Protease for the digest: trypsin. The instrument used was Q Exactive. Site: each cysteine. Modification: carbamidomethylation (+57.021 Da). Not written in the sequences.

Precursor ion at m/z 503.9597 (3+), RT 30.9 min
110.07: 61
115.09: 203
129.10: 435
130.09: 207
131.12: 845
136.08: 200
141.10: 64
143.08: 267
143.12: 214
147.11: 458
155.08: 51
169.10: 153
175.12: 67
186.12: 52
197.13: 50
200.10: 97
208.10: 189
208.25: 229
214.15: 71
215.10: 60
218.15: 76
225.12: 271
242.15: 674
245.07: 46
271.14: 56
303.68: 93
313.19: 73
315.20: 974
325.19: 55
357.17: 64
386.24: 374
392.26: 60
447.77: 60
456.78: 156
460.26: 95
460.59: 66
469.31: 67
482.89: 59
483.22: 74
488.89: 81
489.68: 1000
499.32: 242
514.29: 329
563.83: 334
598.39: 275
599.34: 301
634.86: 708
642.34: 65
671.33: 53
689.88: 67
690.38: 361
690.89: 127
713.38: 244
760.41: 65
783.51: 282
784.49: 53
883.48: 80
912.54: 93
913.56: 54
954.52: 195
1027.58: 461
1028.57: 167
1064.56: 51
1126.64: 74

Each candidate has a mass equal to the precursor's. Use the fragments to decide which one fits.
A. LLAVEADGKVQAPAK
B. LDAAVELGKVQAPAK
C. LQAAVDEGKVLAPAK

Option C. Matched b and y ions per candidate: 6 for A, 5 for B and 18 for C.

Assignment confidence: confident
Peak identities: 115.09 (int. AA-CO); 129.10 (y1-H2O); 130.09 (y1-NH3); 141.10 (int. AP-CO); 143.08 (int. AA); 147.11 (y1); 169.10 (int. AP); 186.12 (int. GK); 200.10 (int. QA); 214.15 (a2); 215.10 (int. VD); 218.15 (y2); 225.12 (b2-NH3); 242.15 (b2); 245.07 (int. DE); 271.14 (int. QAA); 313.19 (b3); 315.20 (y3); 357.17 (int. AAVD); 386.24 (y4); 392.26 (y8²⁺); 447.77 (y9-H2O²⁺); 456.78 (y9²⁺); 499.32 (y5); 514.29 (y10²⁺); 563.83 (y11²⁺); 598.39 (y6); 599.34 (y12²⁺); 634.86 (y13²⁺); 689.88 (y14-H2O²⁺); 690.38 (y14-NH3²⁺); 783.51 (y8); 912.54 (y9); 1027.58 (y10); 1126.64 (y11)